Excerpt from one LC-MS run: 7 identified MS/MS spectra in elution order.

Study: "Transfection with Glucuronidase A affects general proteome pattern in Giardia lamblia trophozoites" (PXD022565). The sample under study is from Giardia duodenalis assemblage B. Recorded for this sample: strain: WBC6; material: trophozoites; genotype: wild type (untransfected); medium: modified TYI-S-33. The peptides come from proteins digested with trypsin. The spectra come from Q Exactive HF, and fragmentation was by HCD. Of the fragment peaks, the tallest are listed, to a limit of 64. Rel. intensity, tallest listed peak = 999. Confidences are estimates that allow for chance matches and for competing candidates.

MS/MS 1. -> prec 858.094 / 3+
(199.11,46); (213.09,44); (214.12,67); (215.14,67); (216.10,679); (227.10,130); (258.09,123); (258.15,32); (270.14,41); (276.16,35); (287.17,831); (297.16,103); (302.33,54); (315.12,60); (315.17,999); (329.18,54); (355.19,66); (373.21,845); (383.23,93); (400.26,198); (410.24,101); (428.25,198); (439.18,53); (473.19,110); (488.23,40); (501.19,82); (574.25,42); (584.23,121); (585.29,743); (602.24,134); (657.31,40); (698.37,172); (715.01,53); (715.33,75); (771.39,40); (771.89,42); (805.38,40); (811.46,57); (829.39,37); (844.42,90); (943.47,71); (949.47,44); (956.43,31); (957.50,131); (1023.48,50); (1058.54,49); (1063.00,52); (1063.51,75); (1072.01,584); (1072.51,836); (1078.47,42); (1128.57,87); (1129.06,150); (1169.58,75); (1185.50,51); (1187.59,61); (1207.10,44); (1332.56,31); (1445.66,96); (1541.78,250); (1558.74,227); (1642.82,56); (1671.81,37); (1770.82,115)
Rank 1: TGGVIPC[Carbamidomethyl]GWTPEKNDFIIPDPEK at M+2
Confidence: confident
Close rivals: none in contention
Modified residues: carbamidomethylation on C7; Formula: C116H176N28O36S; From protein: Peroxiredoxin 1/thioredoxin peroxidase (QR46_1347, A0A132NX20); Observed mass: 2571.260 Da (M+2 peak)
Marked peaks:
(199.11,46) = int. TP; (213.09,44) = int. PD; (214.12,67) = int. GGV; (215.14,67) = ?; (216.10,679) = b3; (227.10,130) = int. PE; (258.09,123) = int. PC[Carbamidomethyl]; (258.15,32) = y2-H2O; (270.14,41) = ?; (276.16,35) = y2; (287.17,831) = a4; (297.16,103) = b4-H2O; (302.33,54) = ?; (315.12,60) = ?; (315.17,999) = b4; (329.18,54) = ?; (355.19,66) = y3-H2O; (373.21,845) = y3; (383.23,93) = ?; (400.26,198) = a5; (410.24,101) = b5-H2O; (428.25,198) = b5; (439.18,53) = int. PDPE; (473.19,110) = ?; (488.23,40) = y4; (501.19,82) = int. PC[Carbamidomethyl]GW; (574.25,42) = ?; (584.23,121) = ?; (585.29,743) = y5; (602.24,134) = int. PC[Carbamidomethyl]GWT; (657.31,40) = ?; (698.37,172) = y6; (715.01,53) = ?; (715.33,75) = ?; (771.39,40) = y13++; (771.89,42) = y13++ M+1; (805.38,40) = ?; (811.46,57) = y7; (829.39,37) = ?; (844.42,90) = ?; (943.47,71) = y16++; (949.47,44) = ?; (956.43,31) = ?; (957.50,131) = ?; (1023.48,50) = y17++; (1058.54,49) = ?; (1063.00,52) = y18-H2O++; (1063.51,75) = ?; (1072.01,584) = y18++; (1072.51,836) = y18++ M+1; (1078.47,42) = ?; (1128.57,87) = y19++; (1129.06,150) = ?; (1169.58,75) = y10-H2O; (1185.50,51) = ?; (1187.59,61) = y10; (1207.10,44) = ?; (1332.56,31) = ?; (1445.66,96) = ?; (1541.78,250) = y13; (1558.74,227) = ?; (1642.82,56) = y14; (1671.81,37) = ?; (1770.82,115) = ?

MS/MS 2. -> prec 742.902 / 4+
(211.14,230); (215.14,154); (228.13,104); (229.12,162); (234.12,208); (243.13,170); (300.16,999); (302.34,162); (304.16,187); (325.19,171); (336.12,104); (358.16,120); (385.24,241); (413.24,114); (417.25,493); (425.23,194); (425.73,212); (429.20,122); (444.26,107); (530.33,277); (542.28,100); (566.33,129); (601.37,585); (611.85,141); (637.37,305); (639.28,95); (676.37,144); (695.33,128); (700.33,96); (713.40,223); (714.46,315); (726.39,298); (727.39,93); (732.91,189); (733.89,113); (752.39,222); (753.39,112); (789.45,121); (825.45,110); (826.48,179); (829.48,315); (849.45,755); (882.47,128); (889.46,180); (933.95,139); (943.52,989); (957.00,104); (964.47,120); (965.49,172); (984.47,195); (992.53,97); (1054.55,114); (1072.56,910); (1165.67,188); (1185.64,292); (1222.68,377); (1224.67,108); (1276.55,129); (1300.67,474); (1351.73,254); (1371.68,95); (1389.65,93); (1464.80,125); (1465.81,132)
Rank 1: ISSRPGQVGTADGYILEGPELLFYQKK at M+2
Confidence: confident
Close rivals: none in contention
Modified residues: none; Formula: C135H212N34O41; From protein: 40S ribosomal protein S8 (QR46_4278, A0A132NNS7); Observed mass: 2967.579 Da (M+2 peak)
Marked peaks:
(211.14,230) = ?; (215.14,154) = ?; (228.13,104) = ?; (229.12,162) = ?; (234.12,208) = ?; (243.13,170) = ?; (300.16,999) = int. LEG; (302.34,162) = ?; (304.16,187) = ?; (325.19,171) = ?; (336.12,104) = int. DGY; (358.16,120) = ?; (385.24,241) = ?; (413.24,114) = b8++; (417.25,493) = ?; (425.23,194) = ?; (425.73,212) = ?; (429.20,122) = ?; (444.26,107) = b4; (530.33,277) = ?; (542.28,100) = ?; (566.33,129) = y4; (601.37,585) = ?; (611.85,141) = y10++; (637.37,305) = ?; (639.28,95) = ?; (676.37,144) = y11++; (695.33,128) = b14++; (700.33,96) = ?; (713.40,223) = y5; (714.46,315) = ?; (726.39,298) = b7; (727.39,93) = ?; (732.91,189) = y12++; (733.89,113) = ?; (752.39,222) = ?; (753.39,112) = ?; (789.45,121) = y13++; (825.45,110) = b8; (826.48,179) = y6; (829.48,315) = ?; (849.45,755) = ?; (882.47,128) = b9; (889.46,180) = ?; (933.95,139) = ?; (943.52,989) = ?; (957.00,104) = y16++; (964.47,120) = ?; (965.49,172) = ?; (984.47,195) = ?; (992.53,97) = y17++; (1054.55,114) = b11; (1072.56,910) = ?; (1165.67,188) = y9; (1185.64,292) = ?; (1222.68,377) = y10; (1224.67,108) = ?; (1276.55,129) = ?; (1300.67,474) = ?; (1351.73,254) = y11; (1371.68,95) = b14-H2O; (1389.65,93) = b14; (1464.80,125) = y12; (1465.81,132) = y12 M+1

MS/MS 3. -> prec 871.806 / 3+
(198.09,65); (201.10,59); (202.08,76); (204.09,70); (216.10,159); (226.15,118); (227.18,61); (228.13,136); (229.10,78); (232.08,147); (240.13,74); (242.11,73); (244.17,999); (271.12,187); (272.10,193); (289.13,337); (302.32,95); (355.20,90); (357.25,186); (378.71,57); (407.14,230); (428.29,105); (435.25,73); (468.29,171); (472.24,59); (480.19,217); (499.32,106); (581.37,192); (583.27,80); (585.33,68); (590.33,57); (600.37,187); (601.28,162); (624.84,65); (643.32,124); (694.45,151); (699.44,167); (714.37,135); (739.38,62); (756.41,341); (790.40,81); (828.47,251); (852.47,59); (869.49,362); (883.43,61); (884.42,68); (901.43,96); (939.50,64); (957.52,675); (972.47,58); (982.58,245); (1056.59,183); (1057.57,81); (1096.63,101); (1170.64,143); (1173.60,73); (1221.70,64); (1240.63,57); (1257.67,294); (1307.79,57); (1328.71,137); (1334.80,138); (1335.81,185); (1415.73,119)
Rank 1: C[Carbamidomethyl]KPGSLLLLNTSASNVEEVTAAIPK at M+1
Confidence: confident
Close rivals: none in contention
Modified residues: carbamidomethylation on C1; Formula: C113H194N30O38S; Observed mass: 2612.396 Da (M+1 peak)
Marked peaks:
(198.09,65) = int. NT-H2O; (201.10,59) = ?; (202.08,76) = int. SN; (204.09,70) = ?; (216.10,159) = int. NT; (226.15,118) = y2-H2O; (227.18,61) = int. LL; (228.13,136) = int. LN; (229.10,78) = ?; (232.08,147) = ?; (240.13,74) = ?; (242.11,73) = int. PGS; (244.17,999) = y2; (271.12,187) = b2-H2O; (272.10,193) = b2-NH3; (289.13,337) = b2; (302.32,95) = ?; (355.20,90) = int. PGSL; (357.25,186) = y3; (378.71,57) = b7++; (407.14,230) = ?; (428.29,105) = y4; (435.25,73) = b8++; (468.29,171) = int. PGSLL; (472.24,59) = ?; (480.19,217) = ?; (499.32,106) = y5; (581.37,192) = int. PGSLLL; (583.27,80) = ?; (585.33,68) = ?; (590.33,57) = b11-H2O++; (600.37,187) = y6; (601.28,162) = ?; (624.84,65) = ?; (643.32,124) = b6; (694.45,151) = ?; (699.44,167) = y7; (714.37,135) = ?; (739.38,62) = b7-NH3; (756.41,341) = b7; (790.40,81) = ?; (828.47,251) = y8; (852.47,59) = b8-NH3; (869.49,362) = b8; (883.43,61) = ?; (884.42,68) = ?; (901.43,96) = ?; (939.50,64) = ?; (957.52,675) = y9; (972.47,58) = ?; (982.58,245) = b9; (1056.59,183) = y10; (1057.57,81) = ?; (1096.63,101) = b10; (1170.64,143) = y11; (1173.60,73) = ?; (1221.70,64) = ?; (1240.63,57) = y12-NH3; (1257.67,294) = y12; (1307.79,57) = ?; (1328.71,137) = y13; (1334.80,138) = ?; (1335.81,185) = ?; (1415.73,119) = y14

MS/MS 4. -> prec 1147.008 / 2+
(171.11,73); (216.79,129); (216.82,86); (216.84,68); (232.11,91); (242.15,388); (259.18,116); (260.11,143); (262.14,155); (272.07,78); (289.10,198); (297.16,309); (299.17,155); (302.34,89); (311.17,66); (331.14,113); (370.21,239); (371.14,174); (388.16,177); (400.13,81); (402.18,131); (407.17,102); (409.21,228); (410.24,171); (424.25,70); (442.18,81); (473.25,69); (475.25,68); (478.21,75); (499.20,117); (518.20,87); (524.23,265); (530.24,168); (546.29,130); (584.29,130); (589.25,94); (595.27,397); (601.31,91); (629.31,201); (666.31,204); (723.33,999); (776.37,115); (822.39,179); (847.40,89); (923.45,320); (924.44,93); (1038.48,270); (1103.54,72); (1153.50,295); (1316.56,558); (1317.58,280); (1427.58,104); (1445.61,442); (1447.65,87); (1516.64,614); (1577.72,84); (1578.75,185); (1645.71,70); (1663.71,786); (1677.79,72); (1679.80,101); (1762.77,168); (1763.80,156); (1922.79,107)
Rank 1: AGIQC[Carbamidomethyl]VFAEYDDTVGAADFDK at M+1
Confidence: confident
Close rivals: none in contention
Modified residues: carbamidomethylation on C5; Formula: C100H146N24O36S; Observed mass: 2292.001 Da (M+1 peak)
Marked peaks:
(171.11,73) = int. GI; (216.79,129) = ?; (216.82,86) = ?; (216.84,68) = ?; (232.11,91) = int. C[Carbamidomethyl]V-CO; (242.15,388) = b3; (259.18,116) = ?; (260.11,143) = int. C[Carbamidomethyl]V; (262.14,155) = y2; (272.07,78) = ?; (289.10,198) = int. QC[Carbamidomethyl]; (297.16,309) = ?; (299.17,155) = int. GIQ; (302.34,89) = ?; (311.17,66) = ?; (331.14,113) = ?; (370.21,239) = b4; (371.14,174) = ?; (388.16,177) = int. QC[Carbamidomethyl]V; (400.13,81) = ?; (402.18,131) = int. IQC[Carbamidomethyl]; (407.17,102) = int. C[Carbamidomethyl]VF; (409.21,228) = y3; (410.24,171) = ?; (424.25,70) = ?; (442.18,81) = ?; (473.25,69) = ?; (475.25,68) = ?; (478.21,75) = int. C[Carbamidomethyl]VFA; (499.20,117) = ?; (518.20,87) = ?; (524.23,265) = y4; (530.24,168) = b5; (546.29,130) = ?; (584.29,130) = ?; (589.25,94) = ?; (595.27,397) = y5; (601.31,91) = a6; (629.31,201) = b6; (666.31,204) = y6; (723.33,999) = y7; (776.37,115) = b7; (822.39,179) = y8; (847.40,89) = b8; (923.45,320) = y9; (924.44,93) = ?; (1038.48,270) = y10; (1103.54,72) = ?; (1153.50,295) = y11; (1316.56,558) = y12; (1317.58,280) = ?; (1427.58,104) = y13-H2O; (1445.61,442) = y13; (1447.65,87) = ?; (1516.64,614) = y14; (1577.72,84) = ?; (1578.75,185) = ?; (1645.71,70) = y15-H2O; (1663.71,786) = y15; (1677.79,72) = ?; (1679.80,101) = ?; (1762.77,168) = y16; (1763.80,156) = ?; (1922.79,107) = ?

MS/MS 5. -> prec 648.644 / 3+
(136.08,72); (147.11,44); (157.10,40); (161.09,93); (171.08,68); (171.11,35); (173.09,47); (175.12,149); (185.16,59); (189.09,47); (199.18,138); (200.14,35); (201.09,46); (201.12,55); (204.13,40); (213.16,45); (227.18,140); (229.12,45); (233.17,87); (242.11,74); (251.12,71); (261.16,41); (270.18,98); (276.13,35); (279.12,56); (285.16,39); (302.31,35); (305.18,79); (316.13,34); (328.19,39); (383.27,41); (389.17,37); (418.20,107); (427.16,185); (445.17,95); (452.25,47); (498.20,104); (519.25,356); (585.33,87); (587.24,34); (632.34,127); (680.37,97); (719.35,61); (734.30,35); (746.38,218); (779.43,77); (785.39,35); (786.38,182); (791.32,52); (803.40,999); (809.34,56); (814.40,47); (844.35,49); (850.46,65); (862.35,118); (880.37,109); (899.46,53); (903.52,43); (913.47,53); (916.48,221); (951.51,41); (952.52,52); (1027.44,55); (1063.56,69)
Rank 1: TSAEESFGAFIGNLTNER at M+1
Confidence: confident
Close rivals: none in contention
Modified residues: none; Formula: C83H127N23O31; Observed mass: 1942.910 Da (M+1 peak)
Marked peaks:
(136.08,72) = ?; (147.11,44) = ?; (157.10,40) = ?; (161.09,93) = a2; (171.08,68) = b2-H2O; (171.11,35) = int. IG; (173.09,47) = int. AE-CO; (175.12,149) = y1; (185.16,59) = ?; (189.09,47) = b2; (199.18,138) = ?; (200.14,35) = ?; (201.09,46) = int. AE; (201.12,55) = ?; (204.13,40) = ?; (213.16,45) = ?; (227.18,140) = ?; (229.12,45) = ?; (233.17,87) = int. FI-CO; (242.11,74) = b3-H2O; (251.12,71) = y4-H2O++; (261.16,41) = int. FI; (270.18,98) = ?; (276.13,35) = int. FGA; (279.12,56) = ?; (285.16,39) = int. IGN; (302.31,35) = ?; (305.18,79) = ?; (316.13,34) = ?; (328.19,39) = ?; (383.27,41) = ?; (389.17,37) = b4; (418.20,107) = y3; (427.16,185) = ?; (445.17,95) = ?; (452.25,47) = ?; (498.20,104) = ?; (519.25,356) = y4; (585.33,87) = ?; (587.24,34) = b6-H2O; (632.34,127) = y5; (680.37,97) = ?; (719.35,61) = ?; (734.30,35) = b7-H2O; (746.38,218) = y6; (779.43,77) = ?; (785.39,35) = y7-H2O; (786.38,182) = y7-NH3; (791.32,52) = b8-H2O; (803.40,999) = y7; (809.34,56) = ?; (814.40,47) = ?; (844.35,49) = ?; (850.46,65) = ?; (862.35,118) = b9-H2O; (880.37,109) = b9; (899.46,53) = y8-NH3; (903.52,43) = ?; (913.47,53) = ?; (916.48,221) = y8; (951.51,41) = ?; (952.52,52) = ?; (1027.44,55) = b10; (1063.56,69) = y9

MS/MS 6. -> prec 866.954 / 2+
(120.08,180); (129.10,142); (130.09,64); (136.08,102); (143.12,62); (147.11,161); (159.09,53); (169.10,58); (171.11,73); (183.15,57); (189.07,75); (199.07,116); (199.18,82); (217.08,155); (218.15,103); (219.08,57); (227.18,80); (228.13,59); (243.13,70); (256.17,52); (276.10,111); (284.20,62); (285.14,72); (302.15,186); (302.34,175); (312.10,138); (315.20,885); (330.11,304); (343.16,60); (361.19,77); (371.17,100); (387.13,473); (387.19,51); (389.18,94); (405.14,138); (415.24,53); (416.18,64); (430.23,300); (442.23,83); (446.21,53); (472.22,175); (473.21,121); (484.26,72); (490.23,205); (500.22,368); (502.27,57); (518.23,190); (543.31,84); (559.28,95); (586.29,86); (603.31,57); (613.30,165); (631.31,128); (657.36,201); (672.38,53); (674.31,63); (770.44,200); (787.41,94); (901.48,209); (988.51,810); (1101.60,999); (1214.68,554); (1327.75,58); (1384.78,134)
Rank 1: ESMGLIISMLNIDPAK at M+1
Confidence: confident
Close rivals: none in contention
Modified residues: none; Formula: C75H130N18O24S2; From protein: non-specific serine/threonine protein kinase (QR46_3641, A0A132NQT4); Observed mass: 1731.893 Da (M+1 peak)
Marked peaks:
(120.08,180) = ?; (129.10,142) = y1-H2O; (130.09,64) = y1-NH3; (136.08,102) = ?; (143.12,62) = int. GL-CO; (147.11,161) = y1; (159.09,53) = ?; (169.10,58) = int. PA; (171.11,73) = int. GL; (183.15,57) = ?; (189.07,75) = int. MG; (199.07,116) = b2-H2O; (199.18,82) = int. LI-CO; (217.08,155) = b2; (218.15,103) = y2; (219.08,57) = int. SM; (227.18,80) = int. LI; (228.13,59) = int. LN; (243.13,70) = ?; (256.17,52) = ?; (276.10,111) = int. SMG; (284.20,62) = int. GLI; (285.14,72) = ?; (302.15,186) = int. MGL; (302.34,175) = ?; (312.10,138) = ?; (315.20,885) = y3; (330.11,304) = b3-H2O; (343.16,60) = int. NID; (361.19,77) = ?; (371.17,100) = ?; (387.13,473) = b4-H2O; (387.19,51) = ?; (389.18,94) = ?; (405.14,138) = b4; (415.24,53) = int. MGLI; (416.18,64) = ?; (430.23,300) = y4; (442.23,83) = ?; (446.21,53) = int. SMLN; (472.22,175) = ?; (473.21,121) = ?; (484.26,72) = ?; (490.23,205) = a5; (500.22,368) = b5-H2O; (502.27,57) = ?; (518.23,190) = b5; (543.31,84) = y5; (559.28,95) = ?; (586.29,86) = ?; (603.31,57) = ?; (613.30,165) = b6-H2O; (631.31,128) = b6; (657.36,201) = y6; (672.38,53) = ?; (674.31,63) = ?; (770.44,200) = y7; (787.41,94) = ?; (901.48,209) = y8; (988.51,810) = y9; (1101.60,999) = y10; (1214.68,554) = y11; (1327.75,58) = ?; (1384.78,134) = y13

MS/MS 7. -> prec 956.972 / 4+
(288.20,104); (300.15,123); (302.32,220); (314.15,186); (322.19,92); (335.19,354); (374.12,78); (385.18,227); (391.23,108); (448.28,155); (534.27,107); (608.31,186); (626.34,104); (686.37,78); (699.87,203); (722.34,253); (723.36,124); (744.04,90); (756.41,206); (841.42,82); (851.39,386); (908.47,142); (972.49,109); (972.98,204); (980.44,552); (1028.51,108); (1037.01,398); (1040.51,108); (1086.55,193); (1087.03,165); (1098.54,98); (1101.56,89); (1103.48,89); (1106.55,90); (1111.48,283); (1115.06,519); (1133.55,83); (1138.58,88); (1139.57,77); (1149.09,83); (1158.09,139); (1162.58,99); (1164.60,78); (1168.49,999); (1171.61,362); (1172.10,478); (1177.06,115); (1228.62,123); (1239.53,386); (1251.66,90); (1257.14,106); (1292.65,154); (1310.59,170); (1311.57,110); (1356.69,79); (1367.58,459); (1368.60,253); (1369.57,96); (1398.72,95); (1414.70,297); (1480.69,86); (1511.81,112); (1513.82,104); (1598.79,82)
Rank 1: DKTFLHGPLELFITSDEEVGLLGAAGMEENC[Carbamidomethyl]LTSK at M+3
Confidence: confident
Close rivals: none in contention
Modified residues: carbamidomethylation on C31; Formula: C167H265N41O57S2; Observed mass: 3823.859 Da (M+3 peak)
Marked peaks:
(288.20,104) = ?; (300.15,123) = ?; (302.32,220) = ?; (314.15,186) = ?; (322.19,92) = ?; (335.19,354) = y3; (374.12,78) = ?; (385.18,227) = ?; (391.23,108) = ?; (448.28,155) = y4; (534.27,107) = ?; (608.31,186) = y5; (626.34,104) = b11++; (686.37,78) = ?; (699.87,203) = b12++; (722.34,253) = y6; (723.36,124) = ?; (744.04,90) = ?; (756.41,206) = b13++; (841.42,82) = ?; (851.39,386) = y7; (908.47,142) = ?; (972.49,109) = b17++; (972.98,204) = b17++ M+1; (980.44,552) = y8; (1028.51,108) = b18-NH3++; (1037.01,398) = b18++; (1040.51,108) = ?; (1086.55,193) = b19++; (1087.03,165) = ?; (1098.54,98) = ?; (1101.56,89) = ?; (1103.48,89) = ?; (1106.55,90) = b20-NH3++; (1111.48,283) = y9; (1115.06,519) = b20++; (1133.55,83) = ?; (1138.58,88) = b10; (1139.57,77) = ?; (1149.09,83) = ?; (1158.09,139) = ?; (1162.58,99) = b21-H2O++; (1164.60,78) = ?; (1168.49,999) = y10; (1171.61,362) = b21++; (1172.10,478) = ?; (1177.06,115) = ?; (1228.62,123) = ?; (1239.53,386) = y11; (1251.66,90) = b11; (1257.14,106) = ?; (1292.65,154) = ?; (1310.59,170) = y12; (1311.57,110) = ?; (1356.69,79) = ?; (1367.58,459) = y13; (1368.60,253) = ?; (1369.57,96) = ?; (1398.72,95) = b12; (1414.70,297) = ?; (1480.69,86) = y14; (1511.81,112) = b13; (1513.82,104) = ?; (1598.79,82) = b30-H2O++